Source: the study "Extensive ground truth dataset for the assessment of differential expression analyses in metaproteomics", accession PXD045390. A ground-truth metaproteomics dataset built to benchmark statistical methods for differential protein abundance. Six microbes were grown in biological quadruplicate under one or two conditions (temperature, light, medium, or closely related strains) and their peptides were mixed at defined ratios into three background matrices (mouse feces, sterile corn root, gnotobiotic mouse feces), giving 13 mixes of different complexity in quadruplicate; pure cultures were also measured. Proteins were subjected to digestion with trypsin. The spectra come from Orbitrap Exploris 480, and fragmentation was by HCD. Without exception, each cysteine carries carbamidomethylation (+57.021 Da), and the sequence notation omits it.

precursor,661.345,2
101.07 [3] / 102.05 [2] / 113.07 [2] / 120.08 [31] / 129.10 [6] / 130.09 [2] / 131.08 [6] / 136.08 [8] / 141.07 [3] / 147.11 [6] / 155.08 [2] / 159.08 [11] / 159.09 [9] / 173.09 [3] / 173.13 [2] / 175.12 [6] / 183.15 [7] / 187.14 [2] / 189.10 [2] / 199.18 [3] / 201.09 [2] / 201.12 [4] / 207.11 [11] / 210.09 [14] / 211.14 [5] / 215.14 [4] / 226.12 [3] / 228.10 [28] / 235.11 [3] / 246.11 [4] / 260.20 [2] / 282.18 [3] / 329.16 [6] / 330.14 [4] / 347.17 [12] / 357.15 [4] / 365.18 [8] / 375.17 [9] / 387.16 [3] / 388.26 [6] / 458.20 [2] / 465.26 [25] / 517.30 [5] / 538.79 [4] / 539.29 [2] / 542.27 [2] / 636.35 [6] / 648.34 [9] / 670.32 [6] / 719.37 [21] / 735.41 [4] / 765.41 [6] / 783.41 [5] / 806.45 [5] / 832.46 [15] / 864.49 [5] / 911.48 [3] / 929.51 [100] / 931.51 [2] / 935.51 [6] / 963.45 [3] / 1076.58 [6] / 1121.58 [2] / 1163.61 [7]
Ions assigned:
Imm-E 102.05
Imm-F 120.08
y1-H2O 129.10
y1-NH3 130.09
a2 131.08
b2-H2O 141.07
y1 147.11
b2 159.08
internal PL-CO 183.15
internal SF-CO 207.11
internal PL 211.14
b3-H2O 228.10
internal SF 235.11
b3 246.11
y2 260.20
internal PLA 282.18
b4-H2O 375.17
y4 388.26
y9^2 465.26
y5 517.30
y10^2 538.79
y6 648.34
y7 719.37
y8 832.46
y9 929.51
y10 1076.58
y11 1163.61
Rank 1: GTSFPLAMEGALK
Estimated confidence: near certain, 99%
Close rivals: none in contention
Mods: none | Elemental formula: C59H96N14O18S | Calculated mass: 1320.6748 Da | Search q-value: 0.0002 | Measured neutral mass: 1320.675 Da | Residues whose order the peaks leave open: G1-T2, G10-A11
Looks chimeric with: LSWEAVGYQLR, charge 2, m/z 661.35; its peaks: y1 175.12, b2 201.12, y5 636.35, y6 735.41, y7 806.45, y9 1121.58